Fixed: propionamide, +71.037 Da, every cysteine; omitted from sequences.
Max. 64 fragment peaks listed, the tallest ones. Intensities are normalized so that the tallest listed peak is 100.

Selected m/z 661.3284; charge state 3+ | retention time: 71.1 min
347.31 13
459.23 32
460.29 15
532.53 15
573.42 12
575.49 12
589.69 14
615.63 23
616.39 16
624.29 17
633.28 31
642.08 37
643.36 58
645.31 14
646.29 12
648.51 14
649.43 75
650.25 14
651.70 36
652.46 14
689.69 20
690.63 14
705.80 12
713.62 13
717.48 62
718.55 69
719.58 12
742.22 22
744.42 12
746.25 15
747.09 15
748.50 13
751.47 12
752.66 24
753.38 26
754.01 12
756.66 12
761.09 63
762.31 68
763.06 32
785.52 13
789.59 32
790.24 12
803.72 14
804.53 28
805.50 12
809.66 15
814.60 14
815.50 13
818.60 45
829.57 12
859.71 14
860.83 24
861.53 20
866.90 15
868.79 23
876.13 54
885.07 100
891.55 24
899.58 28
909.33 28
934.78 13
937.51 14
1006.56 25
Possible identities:
1. NVNMPWSFDSSGSILTVK, 0.99
Mods: none
Chemical formula: C88H136N22O28S
Share of listed intensity explained: 31%
Bonds covered: 10 of 17
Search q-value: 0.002
Residues the ladder does not order: N3-M4, P5-F8, G12-S13, T16-K18
Assigned peaks: y3 347.31, b4 459.23, y4 460.29, y5 573.42, b10 2+ 589.69, b11 2+ 633.28, y7 717.48, y14 2+ or b14 2+ 762.31, y8 804.53, y8 isotope 805.50, b15 2+ 818.60, y16 2+ 885.07, y9 891.55, y17 2+ 934.78, y10 1006.56

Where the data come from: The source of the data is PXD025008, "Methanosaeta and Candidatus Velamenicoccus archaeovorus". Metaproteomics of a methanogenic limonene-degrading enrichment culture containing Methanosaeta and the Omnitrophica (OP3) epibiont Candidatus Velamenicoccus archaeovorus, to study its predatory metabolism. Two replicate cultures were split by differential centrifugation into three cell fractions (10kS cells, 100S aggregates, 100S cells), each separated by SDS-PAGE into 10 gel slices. Sample details: run type: fraction series; organism: Methanosaeta and Candidatus Velamenicoccus archaeovorus (enrichment culture); material: cells; medium: methanogenic medium with limonene as carbon source; fraction: gel slice 10. Digestion enzyme: trypsin. Instrument: LTQ Orbitrap Velos; fragmentation: CID. Low-resolution MS/MS; allow 0.5 m/z on fragment masses.